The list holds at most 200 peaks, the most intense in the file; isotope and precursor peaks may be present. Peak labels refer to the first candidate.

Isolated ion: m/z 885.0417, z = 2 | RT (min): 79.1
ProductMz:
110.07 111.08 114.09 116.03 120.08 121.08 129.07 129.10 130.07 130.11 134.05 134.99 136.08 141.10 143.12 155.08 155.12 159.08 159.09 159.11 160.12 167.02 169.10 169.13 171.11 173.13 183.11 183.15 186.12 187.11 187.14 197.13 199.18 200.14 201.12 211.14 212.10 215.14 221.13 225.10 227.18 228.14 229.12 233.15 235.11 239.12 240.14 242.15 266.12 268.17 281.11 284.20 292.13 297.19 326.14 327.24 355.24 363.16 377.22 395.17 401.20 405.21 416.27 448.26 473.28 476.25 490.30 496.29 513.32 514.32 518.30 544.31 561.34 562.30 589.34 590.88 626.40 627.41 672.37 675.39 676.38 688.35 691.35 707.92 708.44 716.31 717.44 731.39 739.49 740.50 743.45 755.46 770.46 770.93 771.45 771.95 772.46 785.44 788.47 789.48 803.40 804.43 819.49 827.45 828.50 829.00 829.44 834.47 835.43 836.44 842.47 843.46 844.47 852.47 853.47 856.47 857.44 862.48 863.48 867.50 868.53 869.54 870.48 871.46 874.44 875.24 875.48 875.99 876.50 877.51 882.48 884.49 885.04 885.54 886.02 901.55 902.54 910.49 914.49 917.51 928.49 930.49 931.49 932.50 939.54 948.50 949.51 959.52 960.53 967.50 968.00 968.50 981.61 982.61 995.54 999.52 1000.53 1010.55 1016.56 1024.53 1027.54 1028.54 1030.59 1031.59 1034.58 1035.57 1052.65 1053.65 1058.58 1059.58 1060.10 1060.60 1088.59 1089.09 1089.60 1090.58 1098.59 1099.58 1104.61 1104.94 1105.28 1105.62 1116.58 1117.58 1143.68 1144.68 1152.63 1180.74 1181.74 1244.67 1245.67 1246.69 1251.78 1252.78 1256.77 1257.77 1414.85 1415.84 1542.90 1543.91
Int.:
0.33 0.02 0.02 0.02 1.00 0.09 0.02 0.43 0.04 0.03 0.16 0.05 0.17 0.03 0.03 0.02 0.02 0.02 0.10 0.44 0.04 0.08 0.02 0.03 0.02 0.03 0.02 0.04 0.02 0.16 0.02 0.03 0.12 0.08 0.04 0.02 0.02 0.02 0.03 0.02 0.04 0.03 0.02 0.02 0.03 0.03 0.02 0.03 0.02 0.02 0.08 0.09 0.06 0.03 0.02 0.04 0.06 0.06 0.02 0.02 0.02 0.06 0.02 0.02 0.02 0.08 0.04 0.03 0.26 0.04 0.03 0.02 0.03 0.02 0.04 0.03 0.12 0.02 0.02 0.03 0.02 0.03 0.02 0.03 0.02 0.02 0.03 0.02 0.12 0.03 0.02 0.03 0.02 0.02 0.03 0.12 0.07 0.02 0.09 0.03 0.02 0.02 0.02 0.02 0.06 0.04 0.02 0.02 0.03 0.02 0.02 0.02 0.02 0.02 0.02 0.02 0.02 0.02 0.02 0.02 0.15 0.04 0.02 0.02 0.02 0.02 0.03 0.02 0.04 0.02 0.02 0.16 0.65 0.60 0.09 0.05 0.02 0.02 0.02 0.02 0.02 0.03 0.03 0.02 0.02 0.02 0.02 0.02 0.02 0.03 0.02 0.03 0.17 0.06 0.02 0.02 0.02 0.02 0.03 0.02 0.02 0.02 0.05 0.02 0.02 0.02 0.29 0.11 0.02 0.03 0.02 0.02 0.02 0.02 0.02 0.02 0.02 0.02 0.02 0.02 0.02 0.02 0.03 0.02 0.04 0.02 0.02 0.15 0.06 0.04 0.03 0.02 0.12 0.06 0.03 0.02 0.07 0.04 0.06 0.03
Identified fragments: y3 +RQL (416.27) | y4 +P (513.32) | y5 +I (626.40) | y6 +I (739.49) | y7 +E (868.53) | y8 +L (981.61) | y9 +A (1052.65) | y10 +K (1180.74) | y10²⁺ (590.88) | y11 +A (1251.78) | y12 +Y (1414.85) | y12²⁺ (707.92) | y13²⁺ +A (743.45) | y14 +G (1542.90) | y14²⁺ (771.95) | y15²⁺ +I (828.50) | b2 +LI (227.18) | b3 +G (284.20) | b4 +A (355.24) | b5 +Y (518.30) | b6 +A (589.34) | b7 +K (717.44) | b8 +A (788.47) | b9 +L (901.55) | b10 +E (1030.59) | b11 +I (1143.68) | b12 +I (1256.77) | b14²⁺ +PR (755.46) | b15²⁺ +Q (819.49) | y1-H2O (114.09) | y2-H2O (242.15) | y4-NH3 (496.29) | b8-H2O (770.46) | b8-NH3 (771.45) | a2 (199.18) | a4 (327.24) | a5 (490.30) | a6 (561.34) | p²⁺ (885.04) | internal-GAY (292.13) | internal-IGAY (405.21) | Imm-Y (136.08) | y4 13C (514.32) | y5 13C (627.41) | y14²⁺ 13C (772.46) | b8 13C (789.48) | y15²⁺ 13C (829.00) | y7 13C (869.54) | p²⁺ 13C (885.54) | y8 13C (982.61) | b10 13C (1031.59) | y9 13C (1053.65) | b11 13C (1144.68) | y10 13C (1181.74) | y11 13C (1252.78) | b12 13C (1257.77) | y12 13C (1415.84) | y14 13C (1543.91)
Best match: LIGAYAKALEIIPRQL
Estimated confidence: near certain, 99%
Mods: none | Calculated mass: 1768.0611 Da | Mass error: +4.4 ppm | Intensity explained: 45% | Cleavages seen: 15 of 15 | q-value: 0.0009 | Organism: Homo sapiens | Measured neutral mass: 1768.069 Da | Residues the ladder does not order: none

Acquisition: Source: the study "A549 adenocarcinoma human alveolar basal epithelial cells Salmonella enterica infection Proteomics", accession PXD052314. Species in the dataset: Escherichia coli and Homo sapiens. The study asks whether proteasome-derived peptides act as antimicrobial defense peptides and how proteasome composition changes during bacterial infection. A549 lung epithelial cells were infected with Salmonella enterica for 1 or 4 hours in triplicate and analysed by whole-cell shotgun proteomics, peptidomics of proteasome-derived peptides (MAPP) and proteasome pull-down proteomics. Sample conditions: strain: A549; material: cells. No enzymatic digestion preceded the measurement of these peptides. Mass spectrometer Orbitrap Exploris 480, fragmentation HCD.